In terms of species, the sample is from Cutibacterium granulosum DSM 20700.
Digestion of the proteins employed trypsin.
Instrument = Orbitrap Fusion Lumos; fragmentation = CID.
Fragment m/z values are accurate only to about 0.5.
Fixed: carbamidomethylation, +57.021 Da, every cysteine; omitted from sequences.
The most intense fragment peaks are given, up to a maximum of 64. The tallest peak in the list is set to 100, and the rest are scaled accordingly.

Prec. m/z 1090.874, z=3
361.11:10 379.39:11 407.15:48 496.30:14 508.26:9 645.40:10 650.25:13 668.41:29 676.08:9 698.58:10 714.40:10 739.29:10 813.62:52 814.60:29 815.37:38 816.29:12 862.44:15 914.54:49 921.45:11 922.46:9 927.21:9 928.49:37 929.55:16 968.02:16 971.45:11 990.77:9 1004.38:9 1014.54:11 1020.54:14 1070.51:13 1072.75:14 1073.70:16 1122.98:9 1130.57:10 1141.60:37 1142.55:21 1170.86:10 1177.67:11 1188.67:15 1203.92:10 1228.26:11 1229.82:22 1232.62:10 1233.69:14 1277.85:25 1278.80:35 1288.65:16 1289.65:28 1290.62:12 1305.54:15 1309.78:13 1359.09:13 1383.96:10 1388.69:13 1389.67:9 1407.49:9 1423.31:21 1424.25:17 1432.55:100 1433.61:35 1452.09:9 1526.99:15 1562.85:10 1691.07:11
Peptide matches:
#1 DAGYPPLVTPSSQIVGTQAVFN[Deamidated]VLM[Oxidation]GN[Deamidated]GEYK (0.55)
#2 DAGYPPLVTPSSQ[Deamidated]IVGTQAVFNVLM[Oxidation]GN[Deamidated]GEYK (0.20)
#3 DAGYPPLVTPSSQIVGTQAVFNVLM[Oxidation]GN[Deamidated]GEYK picked at isotope +1 (0.05)
Observed mass: 3269.600 Da
Peak annotations (first sequence): 407.15: b4 | 496.30: y4 | 645.40: y11(2+) | 668.41: y6 | 714.40: b7 | 813.62: b8 | 814.60: b8 isotope | 815.37: y7 | 816.29: y7 isotope | 914.54: b9 | 928.49: y8 | 929.55: y8 isotope | 1122.98: b22(2+) | 1130.57: y21(2+) | 1142.55: y10 | 1229.82: y23(2+) | 1289.65: y11 | 1290.62: y11 isotope | 1388.69: y12 | 1389.67: y12 isotope | 1432.55: y27(2+) | 1562.85: b30(2+)